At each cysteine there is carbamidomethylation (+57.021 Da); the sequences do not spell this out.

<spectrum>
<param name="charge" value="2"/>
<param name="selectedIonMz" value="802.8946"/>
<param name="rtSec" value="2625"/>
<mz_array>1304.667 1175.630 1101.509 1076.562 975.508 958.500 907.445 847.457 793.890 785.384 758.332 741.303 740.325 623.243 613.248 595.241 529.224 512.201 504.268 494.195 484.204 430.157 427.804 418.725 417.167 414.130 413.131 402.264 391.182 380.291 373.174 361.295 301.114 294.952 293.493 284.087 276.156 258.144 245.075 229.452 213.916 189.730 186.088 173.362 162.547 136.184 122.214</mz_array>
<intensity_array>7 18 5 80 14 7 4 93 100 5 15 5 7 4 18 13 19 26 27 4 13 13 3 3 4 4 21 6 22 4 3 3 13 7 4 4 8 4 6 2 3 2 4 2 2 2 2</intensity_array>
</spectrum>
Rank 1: QGDEVTQPFVIDEK (99%)
Modifications: none
Calculated monoisotopic mass: 1603.7730 Da
Precursor error: +1.0 ppm
Share of listed intensity explained: 83%
Protein: Protocadherin beta-5 (PCDHB5, Q9Y5E4)
Peak assignments: y2+ (276.156); y3+ (391.182); y4+ (504.268); y7+ (847.457); y8+ (975.508); y9+ (1076.562); y10+ (1175.630); y11+ (1304.667); b2+ (186.088); b3+ (301.114); b4+ (430.157); b5+ (529.224); b7+ (758.332); y2-H2O+ (258.144); y3-H2O+ (373.174); b3-NH3+ (284.087); b4-NH3+ (413.131); b5-NH3+ (512.201); b6-NH3+ (613.248); b7-H2O+ (740.325); b7-NH3+ (741.303); prec-H2O++ (793.890); internal-DE (245.075)

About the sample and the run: The material is from Homo sapiens. The spectra were recorded with HCD fragmentation.